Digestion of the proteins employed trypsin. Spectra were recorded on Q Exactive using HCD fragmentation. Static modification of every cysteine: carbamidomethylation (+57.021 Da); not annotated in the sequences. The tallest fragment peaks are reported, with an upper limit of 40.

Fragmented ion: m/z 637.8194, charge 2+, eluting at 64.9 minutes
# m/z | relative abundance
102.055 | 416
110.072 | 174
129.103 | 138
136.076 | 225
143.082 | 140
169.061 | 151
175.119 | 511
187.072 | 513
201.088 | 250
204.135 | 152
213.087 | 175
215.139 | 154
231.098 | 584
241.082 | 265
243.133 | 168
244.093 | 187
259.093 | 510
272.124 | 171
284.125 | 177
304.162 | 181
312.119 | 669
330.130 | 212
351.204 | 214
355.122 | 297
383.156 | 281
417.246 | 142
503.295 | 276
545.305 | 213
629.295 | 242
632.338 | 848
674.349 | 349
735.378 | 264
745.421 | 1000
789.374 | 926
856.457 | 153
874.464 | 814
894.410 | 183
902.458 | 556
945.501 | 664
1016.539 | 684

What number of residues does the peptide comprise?
Length: 11 residues.

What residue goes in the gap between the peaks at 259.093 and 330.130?
It works out to 71.037, which fits alanine (A) (residue mass 71.037).

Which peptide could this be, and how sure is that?
EEAAEIEQTVR (probable)

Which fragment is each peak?
- 102.055: a1
- 143.082: AA internal
- 175.119: y1
- 201.088: EA internal
- 215.139: EI-CO internal
- 231.098: a2
- 241.082: b2-H2O
- 243.133: EI internal
- 259.093: b2
- 272.124: EAA internal
- 312.119: b3-H2O
- 330.130: b3
- 383.156: b4-H2O
- 503.295: y4
- 632.338: y5
- 745.421: y6
- 856.457: y7-H2O
- 874.464: y7
- 945.501: y8
- 1016.539: y9
Looks chimeric with: EGGELDEQLER (2+, m/z 637.80): b2 187.072, b3 244.093, y2 304.162, y3 417.246, y4 545.305, y5 674.349, y6 789.374, y7 902.458